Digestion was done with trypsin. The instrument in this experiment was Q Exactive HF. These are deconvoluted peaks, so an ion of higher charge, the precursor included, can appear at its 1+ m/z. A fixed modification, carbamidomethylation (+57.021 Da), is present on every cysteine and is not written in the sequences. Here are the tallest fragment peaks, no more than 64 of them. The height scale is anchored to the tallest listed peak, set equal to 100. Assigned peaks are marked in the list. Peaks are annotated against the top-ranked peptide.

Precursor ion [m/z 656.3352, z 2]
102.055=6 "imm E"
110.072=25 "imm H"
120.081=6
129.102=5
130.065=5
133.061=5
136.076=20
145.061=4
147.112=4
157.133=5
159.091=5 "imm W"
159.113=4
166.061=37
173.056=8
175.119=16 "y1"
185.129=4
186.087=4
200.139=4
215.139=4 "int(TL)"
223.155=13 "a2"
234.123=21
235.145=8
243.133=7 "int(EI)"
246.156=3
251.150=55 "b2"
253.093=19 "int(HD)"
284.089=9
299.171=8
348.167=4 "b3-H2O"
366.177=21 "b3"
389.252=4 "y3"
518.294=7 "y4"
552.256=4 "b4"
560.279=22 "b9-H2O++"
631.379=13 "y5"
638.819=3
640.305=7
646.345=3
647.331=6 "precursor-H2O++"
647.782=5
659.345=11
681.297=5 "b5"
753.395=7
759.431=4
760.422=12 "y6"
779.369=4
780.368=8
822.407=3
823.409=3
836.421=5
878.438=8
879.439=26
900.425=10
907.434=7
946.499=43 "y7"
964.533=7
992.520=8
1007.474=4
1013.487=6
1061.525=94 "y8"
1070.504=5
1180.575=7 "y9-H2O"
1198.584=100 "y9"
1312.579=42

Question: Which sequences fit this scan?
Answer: IHDWEIETLR
Conf.: secure
Runners-up: -

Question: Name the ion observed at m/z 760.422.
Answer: That's y6 at m/z 760.422, in other words the last 6 residues (EIETLR), charge 1+.

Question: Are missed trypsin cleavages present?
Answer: None were missed.

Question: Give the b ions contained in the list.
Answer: b2, b3, b4 and b5.